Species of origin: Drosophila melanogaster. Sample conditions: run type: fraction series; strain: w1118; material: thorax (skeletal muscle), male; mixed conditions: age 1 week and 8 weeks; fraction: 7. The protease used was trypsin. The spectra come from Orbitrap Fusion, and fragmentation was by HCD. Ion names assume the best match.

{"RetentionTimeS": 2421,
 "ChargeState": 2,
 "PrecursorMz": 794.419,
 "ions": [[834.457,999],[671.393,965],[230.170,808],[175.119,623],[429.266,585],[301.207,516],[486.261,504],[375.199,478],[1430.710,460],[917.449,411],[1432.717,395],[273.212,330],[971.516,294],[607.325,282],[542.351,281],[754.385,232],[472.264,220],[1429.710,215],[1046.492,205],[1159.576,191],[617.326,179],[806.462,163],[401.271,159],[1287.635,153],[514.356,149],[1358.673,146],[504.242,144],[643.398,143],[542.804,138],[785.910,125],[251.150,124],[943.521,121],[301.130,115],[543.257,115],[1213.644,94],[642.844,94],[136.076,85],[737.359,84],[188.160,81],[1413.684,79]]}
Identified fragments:
  175.119 y1 +R
  375.199 y3 +AE
  504.242 y4 +E
  617.326 y5 +L
  754.385 y6 +H
  917.449 y7 +Y
  1046.492 y8 +E
  1159.576 y9 +L
  1287.635 y10 +Q
  301.207 b1 +(tmt)-A
  429.266 b2 +Q
  542.351 b3 +L
  671.393 b4 +E
  834.457 b5 +Y
  971.516 b6 +H
  486.261 b6++
  542.804 b7++ +L
  1213.644 b8 +E
  607.325 b8++
  642.844 b9++ +A
  737.359 y6-NH3
  273.212 a1
  401.271 a2
  514.356 a3
  643.398 a4
  806.462 a5
  943.521 a6
  785.910 parent-NH3++
  251.150 int(HL)
  301.130 int(YH)
  543.257 int(LEYH)
  136.076 immonium Y
  230.170 whole tag
Best hit: (tmt)-AQLEYHLEAER [almost certain, 99%]
PTMs: a TMT 6/10/11-plex tag on the N-terminus
Matched intensity: 86%
Bond coverage: 10 of 10
Protein match: MICOS complex subunit Mic60 (Mitofilin, P91928)
Protein positions: 435-445
Taxon: Drosophila melanogaster
Observed mass: 1586.823 Da
Residues whose order the peaks leave open: none